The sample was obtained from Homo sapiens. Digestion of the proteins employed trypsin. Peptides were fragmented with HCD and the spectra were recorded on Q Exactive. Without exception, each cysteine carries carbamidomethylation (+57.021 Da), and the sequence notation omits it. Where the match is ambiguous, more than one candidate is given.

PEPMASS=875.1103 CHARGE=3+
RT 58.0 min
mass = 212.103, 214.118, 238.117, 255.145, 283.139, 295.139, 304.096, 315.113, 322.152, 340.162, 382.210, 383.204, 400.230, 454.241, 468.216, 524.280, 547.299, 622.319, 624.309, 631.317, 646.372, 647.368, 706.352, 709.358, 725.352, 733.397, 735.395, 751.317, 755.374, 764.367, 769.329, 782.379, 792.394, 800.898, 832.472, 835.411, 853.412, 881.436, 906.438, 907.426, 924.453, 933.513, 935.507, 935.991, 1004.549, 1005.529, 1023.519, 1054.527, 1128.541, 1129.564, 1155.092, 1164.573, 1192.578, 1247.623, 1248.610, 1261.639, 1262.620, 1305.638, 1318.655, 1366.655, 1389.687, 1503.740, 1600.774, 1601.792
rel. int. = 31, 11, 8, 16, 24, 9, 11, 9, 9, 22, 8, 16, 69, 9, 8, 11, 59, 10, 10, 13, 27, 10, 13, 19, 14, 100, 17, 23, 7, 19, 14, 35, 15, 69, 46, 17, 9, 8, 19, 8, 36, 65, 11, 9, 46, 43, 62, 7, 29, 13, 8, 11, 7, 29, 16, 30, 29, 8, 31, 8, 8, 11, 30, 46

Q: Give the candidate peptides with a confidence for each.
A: {"AAVGPGAGGAGSAVPGGAGPCATVSVFPGAR": "99%"}

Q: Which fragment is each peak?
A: 212.103: int(GPG) | 283.139: int(GPGA) | 315.113: int(GPC) | 340.162: int(PGAGG) | 383.204: y4-NH3 | 400.230: y4 | 524.280: b7 | 547.299: y5 | 622.319: y12-H2O 2+ | 631.317: y12 2+ | 646.372: y6 | 709.358: b10 | 733.397: y7 | 792.394: y17-NH3 2+ | 800.898: y17 2+ | 832.472: y8 | 835.411: b12-H2O | 853.412: b12 | 906.438: b13-H2O | 924.453: b13 | 933.513: y9 | 1004.549: y10 | 1023.519: b14 | 1164.573: y11 | 1261.639: y12 | 1305.638: b18 | 1318.655: y13 | 1389.687: y14 | 1503.740: y16 | 1600.774: y17

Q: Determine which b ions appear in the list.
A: b7, b10, b12, b13, b14 and b18.

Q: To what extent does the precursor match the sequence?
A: theoretical_mz=875.1064; error=+4.5 ppm.

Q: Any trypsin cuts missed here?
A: Count: 0.

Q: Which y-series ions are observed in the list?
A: y4, y5, y6, y7, y8, y9, y10, y11, y12, y13, y14, y16 and y17.